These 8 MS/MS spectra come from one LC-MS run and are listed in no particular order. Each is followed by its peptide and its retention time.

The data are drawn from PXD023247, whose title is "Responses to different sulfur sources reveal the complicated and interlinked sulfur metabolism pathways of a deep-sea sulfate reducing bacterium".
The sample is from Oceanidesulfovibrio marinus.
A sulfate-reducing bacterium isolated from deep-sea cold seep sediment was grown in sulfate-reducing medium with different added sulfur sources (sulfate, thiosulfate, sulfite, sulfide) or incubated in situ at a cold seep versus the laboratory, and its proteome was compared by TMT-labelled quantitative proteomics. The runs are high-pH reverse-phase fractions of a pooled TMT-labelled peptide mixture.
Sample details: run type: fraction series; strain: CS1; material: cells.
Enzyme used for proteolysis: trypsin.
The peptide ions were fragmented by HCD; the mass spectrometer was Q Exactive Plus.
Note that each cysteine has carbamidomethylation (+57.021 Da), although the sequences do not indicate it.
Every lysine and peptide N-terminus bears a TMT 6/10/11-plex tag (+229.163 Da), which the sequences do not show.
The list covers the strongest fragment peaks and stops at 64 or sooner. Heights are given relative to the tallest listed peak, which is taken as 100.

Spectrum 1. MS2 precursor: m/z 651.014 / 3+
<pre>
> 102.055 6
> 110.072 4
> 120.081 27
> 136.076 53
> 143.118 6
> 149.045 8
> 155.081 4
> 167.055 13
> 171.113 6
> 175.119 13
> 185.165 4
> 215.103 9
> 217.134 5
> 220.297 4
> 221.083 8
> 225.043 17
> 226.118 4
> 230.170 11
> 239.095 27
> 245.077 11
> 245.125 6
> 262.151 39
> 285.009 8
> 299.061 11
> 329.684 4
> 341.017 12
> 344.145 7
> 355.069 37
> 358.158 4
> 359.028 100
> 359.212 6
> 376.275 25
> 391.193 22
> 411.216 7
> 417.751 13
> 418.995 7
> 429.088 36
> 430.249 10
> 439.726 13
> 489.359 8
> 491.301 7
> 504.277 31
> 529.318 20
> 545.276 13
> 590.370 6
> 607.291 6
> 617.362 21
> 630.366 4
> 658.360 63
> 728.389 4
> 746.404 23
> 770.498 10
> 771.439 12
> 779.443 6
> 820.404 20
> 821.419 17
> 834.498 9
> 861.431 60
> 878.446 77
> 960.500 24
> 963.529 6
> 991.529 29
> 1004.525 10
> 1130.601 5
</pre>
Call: EAVEYGLVDEILESR, 0.99
Peak annotations: 102.055 -> immonium E, 136.076 -> immonium Y, 143.118 -> internal AV-CO, 171.113 -> internal AV, 175.119 -> y1, 215.103 -> internal VD, 230.170 -> cleaved tag, 245.077 -> internal DE, 245.125 -> y2-NH3, 262.151 -> y2, 344.145 -> internal VDE, 359.212 -> b1, 391.193 -> y3, 430.249 -> b2, 504.277 -> y4, 529.318 -> b3, 617.362 -> y5, 630.366 -> a4, 658.360 -> b4, 728.389 -> y6-H2O, 746.404 -> y6, 821.419 -> b5, 861.431 -> y7, 878.446 -> b6, 960.500 -> y8, 963.529 -> a7, 991.529 -> b7, 1130.601 -> y10
Likely also present: FDDVNLALPTM(ox)LK/3 at m/z 651.04, with 376.275 -> y1, 489.359 -> y2, 607.291 -> b3, 820.404 -> b5, 834.498 -> y5, 1004.525 -> b7
tR = 54.2 min

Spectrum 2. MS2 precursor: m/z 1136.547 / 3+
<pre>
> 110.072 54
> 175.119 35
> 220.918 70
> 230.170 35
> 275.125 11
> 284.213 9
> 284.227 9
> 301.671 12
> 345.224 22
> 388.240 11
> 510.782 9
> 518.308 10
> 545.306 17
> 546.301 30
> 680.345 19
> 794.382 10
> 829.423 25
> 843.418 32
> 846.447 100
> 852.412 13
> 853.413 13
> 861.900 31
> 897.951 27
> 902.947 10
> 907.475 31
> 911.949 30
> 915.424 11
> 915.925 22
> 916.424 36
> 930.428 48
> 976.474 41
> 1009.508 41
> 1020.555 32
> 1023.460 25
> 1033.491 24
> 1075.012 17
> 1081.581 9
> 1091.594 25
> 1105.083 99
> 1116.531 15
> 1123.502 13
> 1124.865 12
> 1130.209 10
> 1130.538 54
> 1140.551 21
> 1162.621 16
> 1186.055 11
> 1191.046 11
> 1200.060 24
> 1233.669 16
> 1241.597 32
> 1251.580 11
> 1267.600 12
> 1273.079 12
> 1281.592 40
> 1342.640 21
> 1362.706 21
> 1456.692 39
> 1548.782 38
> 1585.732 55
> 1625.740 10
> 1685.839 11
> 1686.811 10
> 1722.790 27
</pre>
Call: GTYENLIAAAEGEHHENTTMYPGFAEVAR, 0.99
Peak annotations: 110.072 -> immonium H, 175.119 -> y1, 230.170 -> cleaved tag, 275.125 -> internal HH, 345.224 -> y3, 388.240 -> b2, 545.306 -> y5, 680.345 -> b4, 794.382 -> b5, 829.423 -> y8-NH3, 843.418 -> b14 2+, 846.447 -> y8, 861.900 -> y15 2+, 902.947 -> b15-H2O 2+, 907.475 -> b6, 911.949 -> b15 2+, 930.428 -> y16 2+, 976.474 -> b16 2+, 1009.508 -> y9, 1020.555 -> b7, 1023.460 -> y18 2+, 1033.491 -> b17 2+, 1075.012 -> b18-H2O 2+, 1091.594 -> b8, 1123.502 -> y20 2+, 1130.538 -> precursor-H2O 3+, 1140.551 -> y10, 1162.621 -> b9, 1191.046 -> b20-H2O 2+, 1200.060 -> b20 2+, 1233.669 -> b10, 1241.597 -> y11, 1273.079 -> b21-NH3 2+, 1281.592 -> b21 2+, 1342.640 -> y12, 1362.706 -> b11, 1456.692 -> y13, 1548.782 -> b13, 1585.732 -> y14, 1685.839 -> b14, 1722.790 -> y15
tR = 43.9 min

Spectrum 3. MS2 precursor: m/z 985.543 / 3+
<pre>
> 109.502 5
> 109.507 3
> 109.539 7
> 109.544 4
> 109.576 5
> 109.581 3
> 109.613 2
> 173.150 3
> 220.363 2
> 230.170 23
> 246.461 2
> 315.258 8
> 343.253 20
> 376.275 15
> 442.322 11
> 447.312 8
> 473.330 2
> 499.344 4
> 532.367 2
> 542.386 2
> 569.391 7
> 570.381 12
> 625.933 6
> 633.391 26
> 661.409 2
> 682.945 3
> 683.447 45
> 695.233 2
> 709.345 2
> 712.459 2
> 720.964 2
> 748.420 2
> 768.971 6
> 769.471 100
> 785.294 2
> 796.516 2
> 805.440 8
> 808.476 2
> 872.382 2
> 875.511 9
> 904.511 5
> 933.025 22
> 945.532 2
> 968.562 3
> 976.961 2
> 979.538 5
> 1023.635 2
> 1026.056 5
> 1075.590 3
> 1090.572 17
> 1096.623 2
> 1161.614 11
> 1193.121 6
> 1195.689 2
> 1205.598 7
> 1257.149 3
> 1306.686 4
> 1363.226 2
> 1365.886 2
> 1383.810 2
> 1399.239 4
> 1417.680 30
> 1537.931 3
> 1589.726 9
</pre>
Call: IVGAPLKIDGDPDDGEVGDWAK, 0.99
Peak annotations: 230.170 -> cleaved tag, 315.258 -> a1, 343.253 -> b1, 376.275 -> y1, 442.322 -> b2, 447.312 -> y2, 499.344 -> b3, 542.386 -> a4, 569.391 -> b7 2+, 570.381 -> b4, 625.933 -> b8 2+, 633.391 -> y3, 683.447 -> b9 2+, 709.345 -> y11 2+, 748.420 -> y4, 769.471 -> b11 2+, 796.516 -> internal PLKID, 805.440 -> y5, 875.511 -> b13 2+, 904.511 -> y6, 933.025 -> b14 2+, 979.538 -> precursor-H2O 3+, 1026.056 -> b16 2+, 1075.590 -> b17 2+, 1090.572 -> y8, 1161.614 -> b19 2+, 1193.121 -> y18 2+, 1205.598 -> y9, 1257.149 -> y20 2+, 1306.686 -> y21 2+, 1365.886 -> b9, 1417.680 -> y11, 1537.931 -> b11, 1589.726 -> y13
tR = 48.2 min

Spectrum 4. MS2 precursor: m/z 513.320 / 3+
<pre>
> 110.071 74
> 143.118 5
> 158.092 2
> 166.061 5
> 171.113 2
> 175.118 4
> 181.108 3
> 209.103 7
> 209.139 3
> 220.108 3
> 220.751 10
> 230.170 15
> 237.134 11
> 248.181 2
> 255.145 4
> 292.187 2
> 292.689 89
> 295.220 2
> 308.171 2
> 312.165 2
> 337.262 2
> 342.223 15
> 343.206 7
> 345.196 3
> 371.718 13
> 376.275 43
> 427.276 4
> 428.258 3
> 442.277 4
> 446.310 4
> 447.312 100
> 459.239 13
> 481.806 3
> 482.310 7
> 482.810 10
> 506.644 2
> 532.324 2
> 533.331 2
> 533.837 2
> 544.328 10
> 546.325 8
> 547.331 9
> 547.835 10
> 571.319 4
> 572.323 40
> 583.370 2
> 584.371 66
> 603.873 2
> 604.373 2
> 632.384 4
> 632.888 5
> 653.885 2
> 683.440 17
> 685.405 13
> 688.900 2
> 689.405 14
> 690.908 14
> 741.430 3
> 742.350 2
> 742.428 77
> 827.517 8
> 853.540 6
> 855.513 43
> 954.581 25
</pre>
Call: DNIIGIVHAK, 0.99
Peak annotations: 110.071 -> immonium H, 143.118 -> internal IG-CO, 171.113 -> internal IG, 181.108 -> internal HA-CO, 209.103 -> internal HA, 209.139 -> internal VH-CO, 230.170 -> cleaved tag, 237.134 -> internal VH, 292.689 -> y3 2+, 308.171 -> internal VHA, 342.223 -> y4 2+, 345.196 -> b1, 376.275 -> y1, 427.276 -> y6 2+, 447.312 -> y2, 459.239 -> b2, 544.328 -> a3, 546.325 -> b8 2+, 572.323 -> b3, 584.371 -> y3, 683.440 -> y4, 685.405 -> b4, 742.428 -> b5, 827.517 -> a6, 853.540 -> y6, 855.513 -> b6, 954.581 -> b7
tR = 35.0 min

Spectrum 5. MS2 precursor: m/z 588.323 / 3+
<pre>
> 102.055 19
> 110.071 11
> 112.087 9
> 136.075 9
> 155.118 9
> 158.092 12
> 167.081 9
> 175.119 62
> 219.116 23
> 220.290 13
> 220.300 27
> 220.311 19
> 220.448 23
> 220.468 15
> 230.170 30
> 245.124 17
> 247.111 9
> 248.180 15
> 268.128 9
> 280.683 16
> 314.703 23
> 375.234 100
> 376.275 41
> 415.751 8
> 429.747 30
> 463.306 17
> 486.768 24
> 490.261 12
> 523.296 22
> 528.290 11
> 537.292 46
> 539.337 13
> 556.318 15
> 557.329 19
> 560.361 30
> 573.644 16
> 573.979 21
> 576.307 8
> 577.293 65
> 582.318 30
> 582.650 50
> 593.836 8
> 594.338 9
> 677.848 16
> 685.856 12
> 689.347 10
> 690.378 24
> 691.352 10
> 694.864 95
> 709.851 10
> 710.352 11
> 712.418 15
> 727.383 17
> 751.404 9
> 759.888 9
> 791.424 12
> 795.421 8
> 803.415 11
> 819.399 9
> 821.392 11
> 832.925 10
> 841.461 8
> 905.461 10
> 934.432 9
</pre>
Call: RIETENTLSDISR, 0.99
Peak annotations: 102.055 -> immonium E, 112.087 -> immonium R-NH3, 158.092 -> y1-NH3, 175.119 -> y1, 230.170 -> cleaved tag, 245.124 -> y2-NH3, 314.703 -> b3 2+, 375.234 -> y3, 429.747 -> b5 2+, 486.768 -> b6 2+, 490.261 -> y4, 528.290 -> b7-H2O 2+, 537.292 -> b7 2+, 577.293 -> y5, 582.318 -> precursor-H2O 3+, 582.650 -> precursor-NH3 3+, 593.836 -> b8 2+, 594.338 -> b8 2+ isotope, 685.856 -> b10-H2O 2+, 689.347 -> y12 2+, 690.378 -> y6, 694.864 -> b10 2+, 712.418 -> b4-NH3, 751.404 -> b11 2+, 791.424 -> y7, 841.461 -> b5-NH3, 905.461 -> y8
tR = 23.0 min

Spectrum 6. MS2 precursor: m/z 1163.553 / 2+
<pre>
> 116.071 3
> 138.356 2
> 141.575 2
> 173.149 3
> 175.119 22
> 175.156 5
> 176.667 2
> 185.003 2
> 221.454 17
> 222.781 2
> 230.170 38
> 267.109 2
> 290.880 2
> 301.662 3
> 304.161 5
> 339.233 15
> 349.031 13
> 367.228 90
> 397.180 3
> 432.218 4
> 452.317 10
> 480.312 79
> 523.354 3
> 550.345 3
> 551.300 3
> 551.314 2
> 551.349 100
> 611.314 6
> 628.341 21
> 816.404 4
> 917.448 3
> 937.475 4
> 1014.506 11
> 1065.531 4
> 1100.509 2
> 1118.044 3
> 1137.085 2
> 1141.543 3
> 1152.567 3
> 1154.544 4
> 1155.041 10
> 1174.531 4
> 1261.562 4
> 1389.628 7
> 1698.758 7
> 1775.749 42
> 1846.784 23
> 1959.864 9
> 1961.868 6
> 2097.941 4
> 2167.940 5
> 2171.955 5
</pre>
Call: HIAPCEQSCPTGMPVQER, 0.99
Peak annotations: 175.119 -> y1, 230.170 -> cleaved tag, 304.161 -> y2, 339.233 -> a1, 367.228 -> b1, 432.218 -> y3, 452.317 -> a2, 480.312 -> b2, 523.354 -> a3, 551.349 -> b3, 611.314 -> y5-NH3, 628.341 -> y5, 816.404 -> y7, 917.448 -> y8, 937.475 -> b6, 1014.506 -> y9, 1065.531 -> b7, 1152.567 -> b8, 1154.544 -> precursor-H2O 2+, 1155.041 -> precursor-NH3 2+, 1174.531 -> y10, 1261.562 -> y11, 1389.628 -> y12, 1698.758 -> b13, 1775.749 -> y15, 1846.784 -> y16, 1959.864 -> y17
tR = 21.1 min

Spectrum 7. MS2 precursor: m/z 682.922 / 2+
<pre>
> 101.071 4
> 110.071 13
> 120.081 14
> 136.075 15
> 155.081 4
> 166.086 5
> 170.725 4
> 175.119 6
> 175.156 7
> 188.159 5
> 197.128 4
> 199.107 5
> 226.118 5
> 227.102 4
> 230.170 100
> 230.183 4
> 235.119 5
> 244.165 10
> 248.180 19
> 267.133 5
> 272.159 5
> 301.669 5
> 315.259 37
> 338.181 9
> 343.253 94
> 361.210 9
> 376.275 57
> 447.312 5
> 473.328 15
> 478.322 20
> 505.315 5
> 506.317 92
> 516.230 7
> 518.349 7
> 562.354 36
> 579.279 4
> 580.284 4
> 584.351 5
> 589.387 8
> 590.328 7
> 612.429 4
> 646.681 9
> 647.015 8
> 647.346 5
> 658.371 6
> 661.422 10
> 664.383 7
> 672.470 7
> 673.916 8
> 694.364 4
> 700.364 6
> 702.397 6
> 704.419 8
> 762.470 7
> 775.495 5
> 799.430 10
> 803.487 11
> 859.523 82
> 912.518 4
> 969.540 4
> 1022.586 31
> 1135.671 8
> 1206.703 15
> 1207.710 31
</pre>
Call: LYPTVWK, 0.99
Peak annotations: 136.075 -> immonium Y, 199.107 -> internal PT, 230.170 -> cleaved tag, 315.259 -> a1, 343.253 -> b1, 376.275 -> y1, 478.322 -> a2, 506.317 -> b2, 562.354 -> y2, 661.422 -> y3, 673.916 -> precursor-H2O 2+, 704.419 -> b4, 762.470 -> y4, 775.495 -> a5, 803.487 -> b5, 859.523 -> y5, 1022.586 -> y6
tR = 45.6 min

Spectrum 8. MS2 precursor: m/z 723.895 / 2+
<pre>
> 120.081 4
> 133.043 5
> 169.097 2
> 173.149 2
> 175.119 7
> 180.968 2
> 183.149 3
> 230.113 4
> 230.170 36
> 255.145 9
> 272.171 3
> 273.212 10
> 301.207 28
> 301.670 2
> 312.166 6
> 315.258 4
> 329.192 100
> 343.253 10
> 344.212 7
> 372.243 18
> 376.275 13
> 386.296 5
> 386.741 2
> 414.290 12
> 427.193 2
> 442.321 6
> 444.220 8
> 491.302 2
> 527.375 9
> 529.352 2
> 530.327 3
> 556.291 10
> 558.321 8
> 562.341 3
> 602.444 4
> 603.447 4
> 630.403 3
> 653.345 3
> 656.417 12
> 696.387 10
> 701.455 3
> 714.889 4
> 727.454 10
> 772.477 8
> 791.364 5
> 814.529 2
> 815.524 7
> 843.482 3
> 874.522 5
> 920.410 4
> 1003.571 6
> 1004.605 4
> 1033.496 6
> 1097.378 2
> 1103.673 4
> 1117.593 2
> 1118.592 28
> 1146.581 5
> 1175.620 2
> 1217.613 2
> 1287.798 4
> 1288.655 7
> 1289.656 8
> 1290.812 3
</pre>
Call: AILEAFEDGPR, 0.99
Peak annotations: 120.081 -> immonium F, 175.119 -> y1, 230.170 -> cleaved tag, 255.145 -> y2-NH3, 272.171 -> y2, 273.212 -> a1, 301.207 -> b1, 312.166 -> y3-NH3, 329.192 -> y3, 386.296 -> a2, 414.290 -> b2, 427.193 -> y4-NH3, 444.220 -> y4, 527.375 -> b3, 656.417 -> b4, 714.889 -> precursor-H2O 2+, 727.454 -> b5, 791.364 -> y7, 874.522 -> b6, 920.410 -> y8, 1003.571 -> b7, 1033.496 -> y9, 1118.592 -> b8, 1146.581 -> y10, 1175.620 -> b9
tR = 46.2 min